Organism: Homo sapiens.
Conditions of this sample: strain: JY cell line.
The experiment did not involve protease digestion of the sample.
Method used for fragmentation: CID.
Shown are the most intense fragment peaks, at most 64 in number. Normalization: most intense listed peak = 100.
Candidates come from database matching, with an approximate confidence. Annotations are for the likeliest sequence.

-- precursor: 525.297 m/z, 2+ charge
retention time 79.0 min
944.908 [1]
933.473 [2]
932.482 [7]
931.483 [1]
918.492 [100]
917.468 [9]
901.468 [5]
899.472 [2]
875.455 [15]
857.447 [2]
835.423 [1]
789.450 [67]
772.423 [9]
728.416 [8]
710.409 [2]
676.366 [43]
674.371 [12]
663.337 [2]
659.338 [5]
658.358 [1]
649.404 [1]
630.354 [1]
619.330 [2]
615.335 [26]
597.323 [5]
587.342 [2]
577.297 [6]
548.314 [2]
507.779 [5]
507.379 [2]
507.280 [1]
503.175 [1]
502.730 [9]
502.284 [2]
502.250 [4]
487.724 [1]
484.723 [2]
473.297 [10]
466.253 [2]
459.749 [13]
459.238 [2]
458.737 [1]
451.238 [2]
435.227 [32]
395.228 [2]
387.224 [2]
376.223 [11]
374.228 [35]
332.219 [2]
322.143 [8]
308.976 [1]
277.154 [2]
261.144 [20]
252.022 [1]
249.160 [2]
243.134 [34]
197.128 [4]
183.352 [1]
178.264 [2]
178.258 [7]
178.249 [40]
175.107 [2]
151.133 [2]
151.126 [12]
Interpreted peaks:
- y2-18, 243.134
- a2, 249.160
- y2, 261.144
- b2, 277.154
- y3, 374.228
- b3, 376.223
- y4, 473.297
- b5, 577.297
- y5, 587.342
- b6-18, 658.358
- b6-17, 659.338
- y6, 674.371
- b6, 676.366
- b7-17, 772.423
- b7, 789.450
- b8-17, 901.468
- b8, 918.492
Leading candidate: YLVSNVIEL [99%]
Mods: none
Bond coverage: 7 of 8
Organism: Homo sapiens
Order not fixed by the main ion series: Y1-L2
Apparently also in the isolation window: TLATDILM(+15.99)GV, 2+, precursor 525.28. Ions: y2 175.107, y3 322.143, b4 387.224, y4 435.227, b5 502.250, y5 548.314, b6 615.335, y6 663.337, b7 728.416, y8 835.423, b8 875.455